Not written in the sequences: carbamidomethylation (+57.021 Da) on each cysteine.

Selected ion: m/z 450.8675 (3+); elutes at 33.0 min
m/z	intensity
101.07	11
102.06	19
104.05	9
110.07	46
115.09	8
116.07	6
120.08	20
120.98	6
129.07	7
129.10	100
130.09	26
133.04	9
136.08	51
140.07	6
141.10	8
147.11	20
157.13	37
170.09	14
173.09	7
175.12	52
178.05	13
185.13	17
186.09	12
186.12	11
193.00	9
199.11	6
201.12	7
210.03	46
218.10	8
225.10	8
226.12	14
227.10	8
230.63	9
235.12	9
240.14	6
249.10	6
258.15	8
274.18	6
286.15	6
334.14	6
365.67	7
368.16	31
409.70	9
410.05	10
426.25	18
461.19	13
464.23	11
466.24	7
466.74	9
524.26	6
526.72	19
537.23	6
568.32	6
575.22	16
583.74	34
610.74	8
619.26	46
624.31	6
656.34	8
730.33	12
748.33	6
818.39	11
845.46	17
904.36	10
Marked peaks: 175.12 y1 | 619.26 y10(2+) | 157.13 a2 | 583.74 y9(2+) | 368.16 y5(2+) | 102.06 immonium E | 526.72 y8(2+) | 185.13 b2 | 575.22 y9-NH3(2+) | 461.19 y7(2+) | 904.36 y7-NH3 | 104.05 immonium M | 230.63 y3(2+) | 133.04 immonium C(cam) | 610.74 y10-NH3(2+) | 286.15 y2-H2O
Call: LANMADCDRER (0.99)
Modifications: only the fixed ones
Elemental formula: C51H87N19O20S2
Calculated monoisotopic mass: 1349.5816 Da
Precursor mass error: -0.7 ppm
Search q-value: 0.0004
Source protein: 5-formyltetrahydrofolate cyclo-ligase (DPMN_110415, A0A9D4KBZ8)
Order not shown by the fragments: A5-D6, C7-D8, R9-E10

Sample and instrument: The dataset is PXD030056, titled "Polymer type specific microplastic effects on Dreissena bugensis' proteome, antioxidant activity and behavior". Derived from Dreissena rostriformis bugensis. Recorded for this sample: material: digestive gland. Digest: trypsin. What were the spectra measured on? Q Exactive HF-X.